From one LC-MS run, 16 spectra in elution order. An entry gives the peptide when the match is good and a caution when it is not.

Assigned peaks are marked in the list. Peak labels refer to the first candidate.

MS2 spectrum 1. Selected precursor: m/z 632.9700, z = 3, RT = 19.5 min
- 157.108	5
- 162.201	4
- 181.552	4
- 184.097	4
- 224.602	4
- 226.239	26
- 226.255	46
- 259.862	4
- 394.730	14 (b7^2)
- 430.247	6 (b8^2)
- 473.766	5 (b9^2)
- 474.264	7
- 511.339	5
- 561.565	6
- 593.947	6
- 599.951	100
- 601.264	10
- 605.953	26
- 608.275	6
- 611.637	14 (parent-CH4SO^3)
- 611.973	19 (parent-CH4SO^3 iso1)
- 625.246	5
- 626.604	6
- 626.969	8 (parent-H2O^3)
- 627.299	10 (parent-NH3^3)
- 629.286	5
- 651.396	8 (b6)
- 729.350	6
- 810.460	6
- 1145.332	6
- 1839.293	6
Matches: {"RVPLGQHASQDGQDM(+15.99)NK": "likely"}

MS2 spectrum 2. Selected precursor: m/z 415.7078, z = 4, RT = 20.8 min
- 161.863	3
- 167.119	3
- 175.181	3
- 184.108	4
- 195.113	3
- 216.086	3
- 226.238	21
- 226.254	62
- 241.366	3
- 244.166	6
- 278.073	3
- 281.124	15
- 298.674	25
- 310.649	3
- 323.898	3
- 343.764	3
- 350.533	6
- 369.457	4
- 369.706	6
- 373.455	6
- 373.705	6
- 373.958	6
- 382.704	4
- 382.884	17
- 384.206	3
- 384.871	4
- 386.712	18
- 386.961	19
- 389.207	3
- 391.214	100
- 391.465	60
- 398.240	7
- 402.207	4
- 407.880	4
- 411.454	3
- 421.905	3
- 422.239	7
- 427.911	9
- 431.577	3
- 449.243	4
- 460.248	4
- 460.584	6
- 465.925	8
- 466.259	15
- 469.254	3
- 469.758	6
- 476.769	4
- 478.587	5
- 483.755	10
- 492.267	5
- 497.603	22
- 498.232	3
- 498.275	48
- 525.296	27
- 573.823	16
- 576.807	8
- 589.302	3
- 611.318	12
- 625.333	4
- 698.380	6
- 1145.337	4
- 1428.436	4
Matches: unassigned

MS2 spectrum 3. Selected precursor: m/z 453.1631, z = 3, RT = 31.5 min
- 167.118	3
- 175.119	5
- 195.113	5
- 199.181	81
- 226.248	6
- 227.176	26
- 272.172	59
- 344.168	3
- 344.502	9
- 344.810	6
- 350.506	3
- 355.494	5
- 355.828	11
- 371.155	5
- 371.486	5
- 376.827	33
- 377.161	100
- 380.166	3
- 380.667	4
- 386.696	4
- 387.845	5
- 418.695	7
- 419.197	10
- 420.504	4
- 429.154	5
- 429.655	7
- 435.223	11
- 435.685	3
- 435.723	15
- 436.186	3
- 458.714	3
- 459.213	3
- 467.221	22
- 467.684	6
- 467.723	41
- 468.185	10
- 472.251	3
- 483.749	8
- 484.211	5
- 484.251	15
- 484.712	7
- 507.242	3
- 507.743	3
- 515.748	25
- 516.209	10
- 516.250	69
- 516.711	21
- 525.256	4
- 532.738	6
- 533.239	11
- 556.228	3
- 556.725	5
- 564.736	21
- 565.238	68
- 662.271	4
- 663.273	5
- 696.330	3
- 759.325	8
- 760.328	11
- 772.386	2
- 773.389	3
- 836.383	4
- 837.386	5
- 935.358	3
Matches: not identified

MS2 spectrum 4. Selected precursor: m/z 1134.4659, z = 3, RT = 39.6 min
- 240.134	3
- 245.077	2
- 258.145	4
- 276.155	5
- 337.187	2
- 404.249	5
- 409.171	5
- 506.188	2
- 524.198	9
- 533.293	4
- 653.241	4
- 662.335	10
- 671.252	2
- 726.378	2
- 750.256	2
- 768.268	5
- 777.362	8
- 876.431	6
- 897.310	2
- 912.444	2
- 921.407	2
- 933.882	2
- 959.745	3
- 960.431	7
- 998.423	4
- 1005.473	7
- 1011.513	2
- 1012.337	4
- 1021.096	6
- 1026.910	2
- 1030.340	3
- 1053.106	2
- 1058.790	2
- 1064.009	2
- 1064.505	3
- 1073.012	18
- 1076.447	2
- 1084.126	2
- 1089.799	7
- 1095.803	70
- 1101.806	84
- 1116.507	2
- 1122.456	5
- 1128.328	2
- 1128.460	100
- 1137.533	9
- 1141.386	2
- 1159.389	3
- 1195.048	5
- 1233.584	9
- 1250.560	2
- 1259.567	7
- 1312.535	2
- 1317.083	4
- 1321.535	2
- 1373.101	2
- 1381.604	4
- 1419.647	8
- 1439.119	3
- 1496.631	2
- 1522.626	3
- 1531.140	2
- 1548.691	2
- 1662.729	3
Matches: unknown

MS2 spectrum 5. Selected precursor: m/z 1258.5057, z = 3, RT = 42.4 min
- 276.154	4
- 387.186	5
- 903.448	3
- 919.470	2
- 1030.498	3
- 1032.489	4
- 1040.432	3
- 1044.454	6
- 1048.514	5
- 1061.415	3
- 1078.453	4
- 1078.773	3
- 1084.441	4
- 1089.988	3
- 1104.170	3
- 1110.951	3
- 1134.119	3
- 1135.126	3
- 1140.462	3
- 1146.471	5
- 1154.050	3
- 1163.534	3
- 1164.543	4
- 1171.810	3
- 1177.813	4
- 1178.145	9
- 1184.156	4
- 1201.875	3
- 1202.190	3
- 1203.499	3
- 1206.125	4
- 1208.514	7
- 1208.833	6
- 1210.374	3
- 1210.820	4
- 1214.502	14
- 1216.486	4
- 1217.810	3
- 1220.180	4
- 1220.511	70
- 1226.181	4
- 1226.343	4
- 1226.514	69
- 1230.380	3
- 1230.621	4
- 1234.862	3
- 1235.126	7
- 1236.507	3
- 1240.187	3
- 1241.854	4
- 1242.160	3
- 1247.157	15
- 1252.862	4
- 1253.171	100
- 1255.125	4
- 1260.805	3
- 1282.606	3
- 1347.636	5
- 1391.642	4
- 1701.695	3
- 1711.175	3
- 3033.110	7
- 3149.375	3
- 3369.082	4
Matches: unidentified

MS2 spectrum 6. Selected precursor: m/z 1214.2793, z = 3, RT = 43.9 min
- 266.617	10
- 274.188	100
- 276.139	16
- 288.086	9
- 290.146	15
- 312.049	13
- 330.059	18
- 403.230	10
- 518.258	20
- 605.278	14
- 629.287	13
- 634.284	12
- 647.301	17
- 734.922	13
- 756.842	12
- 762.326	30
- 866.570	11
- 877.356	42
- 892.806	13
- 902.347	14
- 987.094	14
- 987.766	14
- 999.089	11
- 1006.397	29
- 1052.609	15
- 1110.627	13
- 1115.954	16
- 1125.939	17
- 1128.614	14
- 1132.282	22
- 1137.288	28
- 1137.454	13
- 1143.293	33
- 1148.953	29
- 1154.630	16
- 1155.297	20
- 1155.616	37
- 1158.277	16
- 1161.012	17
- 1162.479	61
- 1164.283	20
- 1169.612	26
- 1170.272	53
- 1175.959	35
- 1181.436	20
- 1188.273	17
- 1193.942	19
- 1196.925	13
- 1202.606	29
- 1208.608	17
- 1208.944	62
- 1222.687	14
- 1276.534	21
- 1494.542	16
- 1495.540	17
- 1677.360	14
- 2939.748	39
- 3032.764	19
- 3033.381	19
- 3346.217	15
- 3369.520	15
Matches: unassigned

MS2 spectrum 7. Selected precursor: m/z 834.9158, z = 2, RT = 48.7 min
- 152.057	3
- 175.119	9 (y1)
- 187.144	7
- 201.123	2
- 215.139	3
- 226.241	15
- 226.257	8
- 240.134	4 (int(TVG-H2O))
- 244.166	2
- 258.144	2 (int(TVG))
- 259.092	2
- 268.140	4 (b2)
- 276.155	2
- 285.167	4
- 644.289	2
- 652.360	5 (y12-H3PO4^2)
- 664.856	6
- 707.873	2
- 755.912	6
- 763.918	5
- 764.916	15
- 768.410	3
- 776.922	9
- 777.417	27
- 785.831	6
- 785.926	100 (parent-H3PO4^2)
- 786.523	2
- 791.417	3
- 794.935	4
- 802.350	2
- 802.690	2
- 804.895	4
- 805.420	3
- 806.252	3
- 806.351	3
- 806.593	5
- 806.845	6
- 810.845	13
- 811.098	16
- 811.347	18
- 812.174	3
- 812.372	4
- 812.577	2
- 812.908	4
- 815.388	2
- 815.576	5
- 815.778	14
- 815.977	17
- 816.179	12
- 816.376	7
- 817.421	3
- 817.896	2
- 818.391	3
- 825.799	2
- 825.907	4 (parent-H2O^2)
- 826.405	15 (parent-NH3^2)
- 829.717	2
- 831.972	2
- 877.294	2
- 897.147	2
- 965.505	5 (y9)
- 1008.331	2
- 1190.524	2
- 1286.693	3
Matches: {"(-17.03)-QRS(+79.97)IRPTTVGYTAR": "toss-up"}

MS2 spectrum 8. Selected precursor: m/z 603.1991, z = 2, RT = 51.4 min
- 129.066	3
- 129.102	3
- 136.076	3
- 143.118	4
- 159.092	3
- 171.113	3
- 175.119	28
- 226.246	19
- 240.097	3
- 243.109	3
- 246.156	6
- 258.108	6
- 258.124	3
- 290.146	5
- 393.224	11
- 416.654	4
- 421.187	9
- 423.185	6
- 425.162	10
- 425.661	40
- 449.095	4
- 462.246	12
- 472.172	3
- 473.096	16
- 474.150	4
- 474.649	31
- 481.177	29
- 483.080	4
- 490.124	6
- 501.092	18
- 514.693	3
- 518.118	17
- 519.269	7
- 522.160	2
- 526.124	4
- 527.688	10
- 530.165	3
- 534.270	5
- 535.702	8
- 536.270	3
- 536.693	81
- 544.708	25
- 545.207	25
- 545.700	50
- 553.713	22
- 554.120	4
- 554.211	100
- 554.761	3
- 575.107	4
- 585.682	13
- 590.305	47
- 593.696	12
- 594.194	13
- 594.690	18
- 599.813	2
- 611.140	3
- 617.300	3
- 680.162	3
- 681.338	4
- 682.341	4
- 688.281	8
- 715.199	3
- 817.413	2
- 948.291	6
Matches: not identified

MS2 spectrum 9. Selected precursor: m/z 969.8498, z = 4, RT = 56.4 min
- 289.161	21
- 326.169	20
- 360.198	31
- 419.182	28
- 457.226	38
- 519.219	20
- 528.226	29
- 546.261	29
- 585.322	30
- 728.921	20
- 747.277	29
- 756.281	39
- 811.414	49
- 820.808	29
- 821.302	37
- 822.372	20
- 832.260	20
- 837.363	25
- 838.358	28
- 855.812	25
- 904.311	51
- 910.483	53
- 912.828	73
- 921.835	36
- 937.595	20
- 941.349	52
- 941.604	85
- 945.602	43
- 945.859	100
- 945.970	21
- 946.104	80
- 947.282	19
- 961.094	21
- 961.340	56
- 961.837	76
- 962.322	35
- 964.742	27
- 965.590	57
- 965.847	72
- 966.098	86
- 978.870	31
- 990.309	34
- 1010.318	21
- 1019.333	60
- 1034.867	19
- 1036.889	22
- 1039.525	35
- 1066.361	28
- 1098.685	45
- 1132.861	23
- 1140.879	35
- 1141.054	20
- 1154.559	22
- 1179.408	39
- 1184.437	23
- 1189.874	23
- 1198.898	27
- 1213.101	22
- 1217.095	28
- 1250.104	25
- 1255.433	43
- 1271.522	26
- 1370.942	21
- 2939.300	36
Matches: no reliable match

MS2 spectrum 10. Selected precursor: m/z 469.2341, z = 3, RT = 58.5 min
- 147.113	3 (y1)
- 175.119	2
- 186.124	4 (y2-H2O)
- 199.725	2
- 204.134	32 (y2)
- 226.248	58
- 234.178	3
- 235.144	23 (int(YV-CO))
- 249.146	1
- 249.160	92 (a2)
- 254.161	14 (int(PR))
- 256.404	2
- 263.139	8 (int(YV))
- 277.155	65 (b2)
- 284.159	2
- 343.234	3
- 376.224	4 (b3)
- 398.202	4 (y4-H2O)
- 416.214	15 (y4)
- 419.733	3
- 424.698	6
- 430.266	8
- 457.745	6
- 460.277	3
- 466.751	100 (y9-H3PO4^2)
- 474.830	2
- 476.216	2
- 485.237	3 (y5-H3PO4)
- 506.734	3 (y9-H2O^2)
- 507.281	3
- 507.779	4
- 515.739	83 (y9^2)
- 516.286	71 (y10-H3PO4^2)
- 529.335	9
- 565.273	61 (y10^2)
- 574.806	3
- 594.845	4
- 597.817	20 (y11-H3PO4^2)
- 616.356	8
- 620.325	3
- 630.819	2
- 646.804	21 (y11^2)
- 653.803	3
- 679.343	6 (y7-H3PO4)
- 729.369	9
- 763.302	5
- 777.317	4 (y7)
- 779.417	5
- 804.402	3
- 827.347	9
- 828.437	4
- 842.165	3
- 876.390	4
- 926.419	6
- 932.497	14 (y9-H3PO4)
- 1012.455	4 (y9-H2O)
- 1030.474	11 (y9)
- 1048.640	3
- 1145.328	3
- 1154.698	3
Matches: {"IYVPRPPS(+79.97)PDGK": "near certain"}

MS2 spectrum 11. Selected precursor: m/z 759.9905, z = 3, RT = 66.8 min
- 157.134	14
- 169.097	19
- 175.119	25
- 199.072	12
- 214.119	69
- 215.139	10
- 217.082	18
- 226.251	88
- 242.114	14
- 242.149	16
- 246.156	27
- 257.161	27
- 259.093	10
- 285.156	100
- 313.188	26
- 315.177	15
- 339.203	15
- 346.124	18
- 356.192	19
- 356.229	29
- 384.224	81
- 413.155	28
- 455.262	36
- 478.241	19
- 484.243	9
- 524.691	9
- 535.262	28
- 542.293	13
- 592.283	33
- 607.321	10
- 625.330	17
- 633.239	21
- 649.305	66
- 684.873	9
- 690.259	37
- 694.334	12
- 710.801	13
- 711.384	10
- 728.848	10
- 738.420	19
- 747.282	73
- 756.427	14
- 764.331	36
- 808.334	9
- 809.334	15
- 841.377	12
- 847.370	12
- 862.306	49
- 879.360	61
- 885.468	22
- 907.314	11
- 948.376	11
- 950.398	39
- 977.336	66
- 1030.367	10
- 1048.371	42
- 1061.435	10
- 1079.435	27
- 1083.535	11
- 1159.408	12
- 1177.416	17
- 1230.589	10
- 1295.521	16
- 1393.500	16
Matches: unknown

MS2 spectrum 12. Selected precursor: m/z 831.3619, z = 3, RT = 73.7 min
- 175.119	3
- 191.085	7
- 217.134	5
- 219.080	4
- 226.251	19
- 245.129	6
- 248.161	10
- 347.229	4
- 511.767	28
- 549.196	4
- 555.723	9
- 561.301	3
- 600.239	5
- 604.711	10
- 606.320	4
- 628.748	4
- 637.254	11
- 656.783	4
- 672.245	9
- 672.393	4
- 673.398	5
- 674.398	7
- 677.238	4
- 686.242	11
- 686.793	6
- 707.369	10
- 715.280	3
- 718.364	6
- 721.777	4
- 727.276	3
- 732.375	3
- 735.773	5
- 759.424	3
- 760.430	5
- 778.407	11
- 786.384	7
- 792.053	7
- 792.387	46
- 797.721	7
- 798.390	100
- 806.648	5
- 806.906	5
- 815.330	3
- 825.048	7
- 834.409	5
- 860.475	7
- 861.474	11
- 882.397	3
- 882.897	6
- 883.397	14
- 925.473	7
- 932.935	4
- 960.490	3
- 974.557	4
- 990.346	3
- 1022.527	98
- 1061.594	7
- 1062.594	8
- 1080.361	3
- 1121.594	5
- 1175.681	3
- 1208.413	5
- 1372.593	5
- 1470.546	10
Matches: not identified

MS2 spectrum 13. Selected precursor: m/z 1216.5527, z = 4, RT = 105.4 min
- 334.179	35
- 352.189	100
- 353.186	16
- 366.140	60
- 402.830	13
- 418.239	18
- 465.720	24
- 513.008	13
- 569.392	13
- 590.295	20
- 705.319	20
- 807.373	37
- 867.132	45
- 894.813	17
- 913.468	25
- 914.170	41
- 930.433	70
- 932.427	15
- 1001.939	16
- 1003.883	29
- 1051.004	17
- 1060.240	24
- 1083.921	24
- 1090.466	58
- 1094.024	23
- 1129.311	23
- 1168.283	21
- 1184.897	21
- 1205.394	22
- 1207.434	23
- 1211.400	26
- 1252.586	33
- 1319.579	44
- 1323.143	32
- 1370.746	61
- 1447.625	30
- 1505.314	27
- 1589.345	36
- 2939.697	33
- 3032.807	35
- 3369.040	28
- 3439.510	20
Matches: unidentified

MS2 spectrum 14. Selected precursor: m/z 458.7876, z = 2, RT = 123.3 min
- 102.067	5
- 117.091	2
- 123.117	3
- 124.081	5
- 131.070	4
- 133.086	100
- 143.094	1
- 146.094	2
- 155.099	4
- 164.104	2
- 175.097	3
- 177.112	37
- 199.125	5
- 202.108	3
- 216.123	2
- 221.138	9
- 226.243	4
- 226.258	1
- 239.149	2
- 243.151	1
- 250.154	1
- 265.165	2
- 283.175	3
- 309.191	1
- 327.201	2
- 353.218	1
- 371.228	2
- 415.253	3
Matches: none found

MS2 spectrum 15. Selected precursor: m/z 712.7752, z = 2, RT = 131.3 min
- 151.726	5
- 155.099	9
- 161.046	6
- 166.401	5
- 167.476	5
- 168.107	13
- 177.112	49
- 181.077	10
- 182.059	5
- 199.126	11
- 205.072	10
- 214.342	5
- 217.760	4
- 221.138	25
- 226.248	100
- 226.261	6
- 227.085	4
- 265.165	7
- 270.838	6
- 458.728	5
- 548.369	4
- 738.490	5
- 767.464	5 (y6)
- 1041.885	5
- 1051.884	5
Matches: {"YS(+79.97)S(+79.97)C(+57.02)REPPLR": "long shot", "Y(+79.97)S(+79.97)SC(+57.02)REPPLR": "long shot", "Y(+79.97)SS(+79.97)C(+57.02)REPPLR": "long shot"}
The site of the modification is ambiguous.

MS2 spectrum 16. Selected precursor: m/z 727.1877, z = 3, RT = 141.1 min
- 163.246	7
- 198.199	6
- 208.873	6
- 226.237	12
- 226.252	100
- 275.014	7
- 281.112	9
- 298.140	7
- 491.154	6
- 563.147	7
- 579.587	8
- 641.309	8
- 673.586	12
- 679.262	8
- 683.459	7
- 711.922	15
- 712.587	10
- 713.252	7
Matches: not identified

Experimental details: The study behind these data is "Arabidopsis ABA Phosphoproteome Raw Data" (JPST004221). The specimen is from Arabidopsis thaliana. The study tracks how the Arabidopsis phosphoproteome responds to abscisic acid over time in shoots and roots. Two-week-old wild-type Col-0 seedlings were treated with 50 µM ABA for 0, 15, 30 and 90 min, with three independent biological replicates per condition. The sample: strain: Col-0; genotype: wild type; material: root; treatment: abscisic acid (ABA); dose: 50 µM; time: 0 min; extract: phosphopeptide enrichment (HAMMOC). Digestion protease: trypsin. Run on Q Exactive, fragmented with HCD.